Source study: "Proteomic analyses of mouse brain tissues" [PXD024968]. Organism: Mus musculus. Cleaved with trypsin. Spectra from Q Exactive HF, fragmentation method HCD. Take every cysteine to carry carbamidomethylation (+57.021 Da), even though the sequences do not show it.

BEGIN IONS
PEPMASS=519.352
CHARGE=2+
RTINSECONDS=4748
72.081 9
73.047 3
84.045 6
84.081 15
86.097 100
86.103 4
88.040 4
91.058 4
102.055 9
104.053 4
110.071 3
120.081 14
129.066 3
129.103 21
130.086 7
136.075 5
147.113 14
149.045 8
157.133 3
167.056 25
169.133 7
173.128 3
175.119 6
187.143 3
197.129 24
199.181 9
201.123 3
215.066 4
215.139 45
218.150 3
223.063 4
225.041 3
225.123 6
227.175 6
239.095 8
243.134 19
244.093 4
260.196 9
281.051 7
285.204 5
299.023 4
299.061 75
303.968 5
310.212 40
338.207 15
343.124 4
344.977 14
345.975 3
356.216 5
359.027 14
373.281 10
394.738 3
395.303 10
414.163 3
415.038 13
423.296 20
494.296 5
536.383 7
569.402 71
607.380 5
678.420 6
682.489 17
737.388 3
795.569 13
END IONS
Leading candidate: ELLLPVLIK
Reliability: 99%
Molecular formula: C51H92N10O12
Explained intensity: 62%
Bond coverage: 6 of 8
Source protein: Titin (Ttn, A2ASS6)
Protein positions: 28249-28257
Precursor neutral mass: 1036.689 Da
Order not fixed by the main ion series: E1-L2, P5-V6
Ion assignments: imm L/I = 86.097, y5 = 569.402, a2 = 215.139, int. LPV = 310.212, int. PV = 197.129, y1-H2O = 129.103, int. LLPV = 423.296, b2 = 243.134, y6 = 682.489, imm K-NH3 = 84.081, b3-H2O = 338.207, y1 = 147.113, y7 = 795.569, y3 = 373.281, y2 = 260.196, imm V = 72.081, a1 = 102.055, int. LL-CO = 199.181, int. PV-CO = 169.133, y1-NH3 = 130.086, int. LL = 227.175, imm E-H2O = 84.045, b2-H2O = 225.123, y5^2 = 285.204, b3 = 356.216